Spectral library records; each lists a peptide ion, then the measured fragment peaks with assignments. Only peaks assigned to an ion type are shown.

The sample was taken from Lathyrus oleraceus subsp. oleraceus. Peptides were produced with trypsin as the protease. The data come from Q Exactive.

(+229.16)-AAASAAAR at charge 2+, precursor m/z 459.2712
112.0873	11	immonium R-NH3
158.0924	27	y1-NH3
175.1191	67	y1
229.1297	13	y2-NH3
230.1702	66	tag ion
246.1562	10	y2
273.2127	15	a1
301.2072	16	b1
372.2453	16	b2
443.2816	22	b3
512.3040	12	b4-H2O
530.3140	53	b4
573.3560	12	a5
601.3506	49	b5
617.3358	16	y7
672.3867	26	b6
917.5381	100	precursor
Estimated probability: 99%

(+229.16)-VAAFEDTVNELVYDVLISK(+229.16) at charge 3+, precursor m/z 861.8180
120.0809	14	immonium F
136.0756	17	immonium Y
226.0826	19	int NE-H2O
230.1705	41	tag ion
244.0926	28	int NE
279.0980	15	int YD
376.2751	59	y1
463.3083	88	y2
471.3137	20	b3
576.3906	44	y3
618.3823	24	b4
689.4766	25	y4
747.4220	15	b5
945.4907	24	b7-H2O
963.4985	36	b7
1044.5538	30	b8-H2O
1062.5667	17	b8
1305.6521	100	b10
Estimated probability: 99%

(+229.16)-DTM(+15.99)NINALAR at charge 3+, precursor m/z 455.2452
158.0923	32	y1-NH3
175.1189	55	y1
185.1284	12	int AL
186.0872	24	int NA
229.1290	21	y2-NH3
230.1700	28	tag ion
246.1557	18	y2
299.1712	19	int INA
342.2131	11	y3-NH3
345.1967	46	b1
359.2393	18	y3
418.2495	27	a2
428.2339	30	b2-H2O
430.2767	34	y4
446.2445	100	b2
527.2931	25	y5-NH3
529.2814	38	b3-CH4SO
544.3199	96	y5
575.2693	11	b3-H2O
593.2797	60	b3
643.3245	60	b4-CH4SO
679.3276	16	a4
707.3223	33	b4
Estimated probability: 99%

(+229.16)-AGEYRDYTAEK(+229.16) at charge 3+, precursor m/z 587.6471
112.0872	11	immonium R-NH3
136.0757	39	immonium Y
230.1702	90	tag ion
273.2122	9	a1
301.2072	16	b1
358.2285	16	b2
376.2754	43	y1
435.1989	9	int YRD
459.2765	28	a3
487.2719	76	b3
505.3181	19	y2
576.3563	27	y3
622.3396	11	a4
650.3362	18	b4
677.4043	19	y4
778.4387	11	a5
789.4101	8	b5-NH3
806.4369	38	b5
840.4666	83	y5
921.4713	100	b6
1760.9301	11	precursor
Estimated probability: 99%